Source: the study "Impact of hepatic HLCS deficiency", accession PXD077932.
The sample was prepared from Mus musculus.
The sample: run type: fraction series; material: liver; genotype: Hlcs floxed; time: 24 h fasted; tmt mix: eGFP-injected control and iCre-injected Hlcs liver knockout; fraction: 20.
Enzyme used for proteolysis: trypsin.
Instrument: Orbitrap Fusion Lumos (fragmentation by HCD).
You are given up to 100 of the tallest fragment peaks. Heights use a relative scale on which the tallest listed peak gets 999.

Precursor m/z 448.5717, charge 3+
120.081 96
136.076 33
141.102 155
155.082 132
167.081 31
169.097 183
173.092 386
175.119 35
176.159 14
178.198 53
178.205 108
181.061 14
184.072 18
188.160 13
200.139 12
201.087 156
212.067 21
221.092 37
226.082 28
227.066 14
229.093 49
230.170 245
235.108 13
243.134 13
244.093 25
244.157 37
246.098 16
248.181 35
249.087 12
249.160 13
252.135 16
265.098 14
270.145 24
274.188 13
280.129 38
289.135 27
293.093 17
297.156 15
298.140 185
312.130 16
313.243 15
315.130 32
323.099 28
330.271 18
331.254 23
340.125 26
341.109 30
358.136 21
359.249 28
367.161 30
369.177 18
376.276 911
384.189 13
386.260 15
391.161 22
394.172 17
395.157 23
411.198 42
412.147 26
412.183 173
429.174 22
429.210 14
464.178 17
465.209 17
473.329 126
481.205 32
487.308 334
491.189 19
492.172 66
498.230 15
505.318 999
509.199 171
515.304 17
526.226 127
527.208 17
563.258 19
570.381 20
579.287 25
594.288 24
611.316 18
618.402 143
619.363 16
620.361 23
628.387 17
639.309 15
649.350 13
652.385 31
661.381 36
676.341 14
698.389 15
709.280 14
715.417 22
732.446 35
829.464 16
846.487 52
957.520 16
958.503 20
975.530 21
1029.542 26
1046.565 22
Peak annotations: {"141.102": "int PA-CO", "169.097": "int PA", "173.092": "a2", "201.087": "b2", "226.082": "int EN-H2O", "229.093": "int NN", "230.170": "tag ion", "243.134": "int LE", "244.093": "int EN", "244.157": "y2-H2O(2+)", "270.145": "a3", "280.129": "b3-H2O", "298.140": "b3", "315.130": "int AEN", "340.125": "int ENN-H2O", "358.136": "int ENN", "359.249": "y1-NH3", "369.177": "b4", "376.276": "y1", "412.183": "int PAEN", "429.174": "int AENN", "487.308": "y2-H2O", "505.318": "y2", "526.226": "int PAENN", "618.402": "y3", "639.309": "int PAENNL", "709.280": "b7-NH3", "715.417": "y4-NH3", "732.446": "y4", "829.464": "y5-NH3", "846.487": "y5", "957.520": "y6-H2O", "958.503": "y6-NH3", "975.530": "y6", "1029.542": "y7-NH3", "1046.565": "y7"}
Match: AEPAENNLEK(+229.16)
Assignment confidence: 0.99
Calculated monoisotopic mass: 1342.6931 Da
Mass error: +0.1 ppm
Intensity explained: 71%
Cleavages seen: 8 of 9
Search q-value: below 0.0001
Precursor neutral mass: 1342.693 Da